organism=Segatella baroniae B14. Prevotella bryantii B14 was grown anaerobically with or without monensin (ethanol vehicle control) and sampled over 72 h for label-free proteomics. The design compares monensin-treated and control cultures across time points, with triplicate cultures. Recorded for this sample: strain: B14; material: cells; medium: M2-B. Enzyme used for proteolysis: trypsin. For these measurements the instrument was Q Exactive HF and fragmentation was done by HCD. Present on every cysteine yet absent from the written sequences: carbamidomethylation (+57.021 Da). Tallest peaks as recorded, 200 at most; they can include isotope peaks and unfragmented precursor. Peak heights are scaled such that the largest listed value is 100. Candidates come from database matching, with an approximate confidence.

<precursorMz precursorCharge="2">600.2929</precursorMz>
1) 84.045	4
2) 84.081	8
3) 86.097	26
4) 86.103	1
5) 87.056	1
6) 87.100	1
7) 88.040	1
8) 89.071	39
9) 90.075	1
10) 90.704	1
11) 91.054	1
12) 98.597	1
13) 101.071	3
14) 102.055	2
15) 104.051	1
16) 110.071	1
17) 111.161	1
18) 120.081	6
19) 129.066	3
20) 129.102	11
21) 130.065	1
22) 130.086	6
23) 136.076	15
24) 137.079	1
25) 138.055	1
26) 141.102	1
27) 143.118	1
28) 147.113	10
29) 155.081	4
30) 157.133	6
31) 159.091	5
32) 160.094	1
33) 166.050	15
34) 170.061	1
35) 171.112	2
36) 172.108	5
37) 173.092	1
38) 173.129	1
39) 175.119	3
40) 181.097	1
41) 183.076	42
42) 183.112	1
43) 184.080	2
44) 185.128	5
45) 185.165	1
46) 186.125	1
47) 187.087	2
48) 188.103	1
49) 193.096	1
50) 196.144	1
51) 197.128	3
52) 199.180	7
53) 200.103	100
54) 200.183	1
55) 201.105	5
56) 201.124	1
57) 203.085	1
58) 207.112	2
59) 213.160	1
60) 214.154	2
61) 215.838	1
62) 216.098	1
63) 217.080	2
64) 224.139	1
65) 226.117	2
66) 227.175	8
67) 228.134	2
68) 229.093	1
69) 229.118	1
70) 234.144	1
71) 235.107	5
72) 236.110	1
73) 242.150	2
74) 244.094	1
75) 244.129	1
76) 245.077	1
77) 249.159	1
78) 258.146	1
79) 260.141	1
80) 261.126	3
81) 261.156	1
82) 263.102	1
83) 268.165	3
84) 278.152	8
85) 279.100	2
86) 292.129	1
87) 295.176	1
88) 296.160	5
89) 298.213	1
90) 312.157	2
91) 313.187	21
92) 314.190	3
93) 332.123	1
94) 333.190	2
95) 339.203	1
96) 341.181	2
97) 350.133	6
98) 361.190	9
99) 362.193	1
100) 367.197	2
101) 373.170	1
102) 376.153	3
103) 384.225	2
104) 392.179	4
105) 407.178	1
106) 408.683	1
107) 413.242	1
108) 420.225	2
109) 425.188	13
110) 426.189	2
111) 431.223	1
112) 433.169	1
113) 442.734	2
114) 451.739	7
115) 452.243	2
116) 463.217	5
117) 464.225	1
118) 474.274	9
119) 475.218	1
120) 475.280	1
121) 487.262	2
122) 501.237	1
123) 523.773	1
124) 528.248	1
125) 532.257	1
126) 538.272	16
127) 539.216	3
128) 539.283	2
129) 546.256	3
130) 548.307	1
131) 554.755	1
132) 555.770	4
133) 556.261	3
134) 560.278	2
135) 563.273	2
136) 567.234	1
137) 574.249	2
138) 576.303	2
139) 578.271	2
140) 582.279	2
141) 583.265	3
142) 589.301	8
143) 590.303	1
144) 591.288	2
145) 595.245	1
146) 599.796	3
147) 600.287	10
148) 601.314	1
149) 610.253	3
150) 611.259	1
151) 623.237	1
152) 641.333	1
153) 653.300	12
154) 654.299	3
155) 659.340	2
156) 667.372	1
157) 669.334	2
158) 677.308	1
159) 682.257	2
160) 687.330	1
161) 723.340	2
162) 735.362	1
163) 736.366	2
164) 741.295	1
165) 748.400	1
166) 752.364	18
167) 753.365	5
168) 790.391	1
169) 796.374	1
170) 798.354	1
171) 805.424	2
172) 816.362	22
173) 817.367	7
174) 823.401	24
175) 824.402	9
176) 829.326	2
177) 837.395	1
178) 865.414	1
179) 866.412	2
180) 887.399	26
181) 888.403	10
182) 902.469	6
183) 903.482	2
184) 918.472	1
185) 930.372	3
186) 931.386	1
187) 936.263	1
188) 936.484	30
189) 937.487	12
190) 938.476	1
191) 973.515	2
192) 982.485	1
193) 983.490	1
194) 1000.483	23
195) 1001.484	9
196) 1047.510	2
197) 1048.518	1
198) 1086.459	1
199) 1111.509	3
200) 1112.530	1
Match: AQLAYDLM(ox)MK
Conf.: 0.98
Mods: oxidation on M8; Explained intensity: 69%; Precursor neutral mass: 1198.571 Da; Residues the ladder does not order: A1-Q2
Fragment ions: 147.11 = y1, 278.15 = y2, 425.19 = y3, 538.27 = y4, 653.30 = y5, 816.36 = y6, 408.68 = y6++, 887.40 = y7, 1000.48 = y8, 200.10 = b2, 313.19 = b3, 384.23 = b4, 129.10 = y1-H2O, 130.09 = y1-NH3, 260.14 = y2-H2O, 261.13 = y2-NH3, 361.19 = y3-CH4SO, 407.18 = y3-H2O, 474.27 = y4-CH4SO, 589.30 = y5-CH4SO, 752.36 = y6-CH4SO, 798.35 = y6-H2O, 823.40 = y7-CH4SO, 936.48 = y8-CH4SO, 1111.51 = y9-NH3, 555.77 = y9-H2O++, 556.26 = y9-NH3++, 183.08 = b2-NH3, 295.18 = b3-H2O, 296.16 = b3-NH3, 367.20 = b4-NH3, 172.11 = a2, 591.29 = prec-H2O++, 157.13 = internal LA-CO, 185.13 = internal LA, 201.12 = internal DL-CO, 207.11 = internal AY-CO, 214.15 = internal QL-CO, 229.12 = internal DL, 235.11 = internal AY, 242.15 = internal QL, 350.13 = internal AYD, 376.15 = internal DLM(ox), 392.18 = internal YDL, 463.22 = internal LAYD, 539.22 = internal YDLM(ox), 84.05 = imm Q-NH3, 84.08 = imm K-NH3, 86.10 = imm L/I, 88.04 = imm D, 101.07 = imm Q, 104.05 = imm M, 136.08 = imm Y, 87.10 = imm L/I 13C, 137.08 = imm Y 13C, 184.08 = b2-NH3 13C, 201.11 = b2 13C, 236.11 = internal AY 13C, 314.19 = b3 13C, 362.19 = y3-CH4SO 13C, 426.19 = y3 13C, 464.23 = internal LAYD 13C, 475.28 = y4-CH4SO 13C, 590.30 = y5-CH4SO 13C, 654.30 = y5 13C, 753.37 = y6-CH4SO 13C, 817.37 = y6 13C, 824.40 = y7-CH4SO 13C, 888.40 = y7 13C, 937.49 = y8-CH4SO 13C, 1001.48 = y8 13C